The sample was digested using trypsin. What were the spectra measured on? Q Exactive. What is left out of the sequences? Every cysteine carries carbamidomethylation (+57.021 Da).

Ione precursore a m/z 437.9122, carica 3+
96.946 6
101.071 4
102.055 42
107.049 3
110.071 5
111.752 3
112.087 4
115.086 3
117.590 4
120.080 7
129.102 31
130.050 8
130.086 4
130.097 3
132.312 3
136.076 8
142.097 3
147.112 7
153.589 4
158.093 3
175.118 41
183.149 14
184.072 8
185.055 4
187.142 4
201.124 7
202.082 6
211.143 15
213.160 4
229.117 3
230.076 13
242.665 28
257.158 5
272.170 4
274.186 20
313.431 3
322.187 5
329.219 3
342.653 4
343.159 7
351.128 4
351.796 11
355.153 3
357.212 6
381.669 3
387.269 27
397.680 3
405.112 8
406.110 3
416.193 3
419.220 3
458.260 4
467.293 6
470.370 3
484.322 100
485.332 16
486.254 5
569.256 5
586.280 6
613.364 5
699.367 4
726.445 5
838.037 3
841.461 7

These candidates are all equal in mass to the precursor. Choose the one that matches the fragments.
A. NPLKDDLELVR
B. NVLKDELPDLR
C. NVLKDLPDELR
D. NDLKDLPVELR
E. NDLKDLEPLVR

Option E: NDLKDLEPLVR.

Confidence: 99%
Marked peaks: E immonium (102.055); R-NH3 immonium (112.087); y(1)-NH3 (158.093); y(1) (175.118); int(PL-CO) (183.149); int(DL-CO) (201.124); a(2) (202.082); int(PL) (211.143); int(LV) (213.160); int(DL) (229.117); b(2) (230.076); y(4)++ (242.665); y(2)-NH3 (257.158); y(2) (274.186); b(3) (343.159); int(DLK) (357.212); y(3) (387.269); y(4)-NH3 (467.293); y(4) (484.322); int(KDLE) (486.254); b(5)-NH3 (569.256); b(5) (586.280); y(5) (613.364); b(6) (699.367); y(6) (726.445)